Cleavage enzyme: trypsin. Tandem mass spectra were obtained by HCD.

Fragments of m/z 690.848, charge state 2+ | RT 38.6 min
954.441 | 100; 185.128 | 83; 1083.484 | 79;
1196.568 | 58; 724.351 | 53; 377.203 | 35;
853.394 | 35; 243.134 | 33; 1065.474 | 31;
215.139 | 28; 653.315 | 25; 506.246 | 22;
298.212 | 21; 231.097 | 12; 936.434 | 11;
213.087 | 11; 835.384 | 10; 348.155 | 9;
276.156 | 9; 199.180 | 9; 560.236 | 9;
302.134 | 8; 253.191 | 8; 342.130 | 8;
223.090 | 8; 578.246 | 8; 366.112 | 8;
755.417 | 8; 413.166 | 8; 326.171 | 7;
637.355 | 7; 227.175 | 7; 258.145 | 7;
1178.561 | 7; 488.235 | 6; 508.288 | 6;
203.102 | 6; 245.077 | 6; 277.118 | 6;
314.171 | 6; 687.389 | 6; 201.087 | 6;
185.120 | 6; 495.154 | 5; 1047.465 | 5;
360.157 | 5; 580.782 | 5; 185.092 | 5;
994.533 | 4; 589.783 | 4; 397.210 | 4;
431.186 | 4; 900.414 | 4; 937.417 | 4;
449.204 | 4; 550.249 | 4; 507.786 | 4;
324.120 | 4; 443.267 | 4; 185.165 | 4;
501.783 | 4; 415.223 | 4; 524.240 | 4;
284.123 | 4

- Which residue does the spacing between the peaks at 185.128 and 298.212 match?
  The gap equals 113.084 and corresponds to leucine or isoleucine (L/I), which has a residue mass of 113.084.

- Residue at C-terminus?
  It is lysine (K).

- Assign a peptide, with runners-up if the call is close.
  ALLETEAFETEK
How sure: high, 99%

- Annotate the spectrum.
  954.441 → y8
185.128 → b2
1083.484 → y9
1196.568 → y10
724.351 → y6
377.203 → y3
853.394 → y7
243.134 → internal-LE
1065.474 → y9-H2O
215.139 → internal-LE-CO
653.315 → y5
506.246 → y4
298.212 → b3
231.097 → internal-ET
936.434 → y8-H2O
213.087 → internal-ET-H2O
835.384 → y7-H2O
348.155 → internal-EAF
276.156 → y2
199.180 → internal-LL-CO
302.134 → internal-TEA
227.175 → internal-LL
258.145 → y2-H2O
1178.561 → y10-H2O
488.235 → y4-H2O
203.102 → internal-ET-CO
277.118 → internal-FE
201.087 → internal-EA
589.783 → y10-H2O 2+
937.417 → y8-NH3
449.204 → internal-TEAF
284.123 → internal-TEA-H2O

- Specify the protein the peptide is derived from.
  Chlorobiumquinone synthase BchC related protein (CT1197, Q8KD57), residues 275 to 286.

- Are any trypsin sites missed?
  No missed cleavages.